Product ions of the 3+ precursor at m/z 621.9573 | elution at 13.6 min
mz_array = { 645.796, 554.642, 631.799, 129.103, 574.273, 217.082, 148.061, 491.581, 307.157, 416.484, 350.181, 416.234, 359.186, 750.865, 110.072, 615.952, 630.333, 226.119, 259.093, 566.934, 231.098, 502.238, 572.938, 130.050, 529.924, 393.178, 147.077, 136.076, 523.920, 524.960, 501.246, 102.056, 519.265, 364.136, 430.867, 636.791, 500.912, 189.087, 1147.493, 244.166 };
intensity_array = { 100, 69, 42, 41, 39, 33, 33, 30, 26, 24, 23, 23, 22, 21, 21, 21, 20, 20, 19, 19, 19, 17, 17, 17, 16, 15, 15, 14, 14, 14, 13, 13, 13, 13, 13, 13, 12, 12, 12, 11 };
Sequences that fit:
  RSGSNKSSYEGHPLSEE [high, 90%]
PTMs: none; Molecular formula: C76H118N24O31; Precursor error: +5.7 ppm; Share of listed intensity explained: 53%; Cleavages seen: 6 of 16; Taxon: Mus musculus; Measured neutral mass: 1862.850 Da; Residues whose order the peaks leave open: R1-N5, S8-H12, P13-L14, S15-E16
Matched peaks: 148.061 y1+ +E | 364.136 y3+ +SE | 574.273 y5+ +PL | 1147.493 y10+ | 502.238 b5+ | 630.333 b6+ +K | 359.186 b7++ +S | 645.796 b12++ | 750.865 b14++ +PL | 130.050 y1-H2O+ | 259.093 y2-H2O+ | 307.157 b6-NH3++ | 350.181 b7-H2O++ | 636.791 b12-H2O++ | 615.952 prec-H2O+++ | 189.087 int SE-CO | 217.082 int SE | 102.056 E immonium | 110.072 H immonium | 136.076 Y immonium

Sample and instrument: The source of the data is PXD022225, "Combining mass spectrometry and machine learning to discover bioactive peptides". organism=Mus musculus. Heat-stabilized tissue extracted with 0.5% acetic acid or 6 M urea, 10 kDa MWCO filtration, C8 StageTips, no reduction/alkylation; nano-LC C18 160 min gradient on Q Exactive/QE HF, top6 HCD DDA. The peptides were measured without protease digestion. Precursors were fragmented using HCD.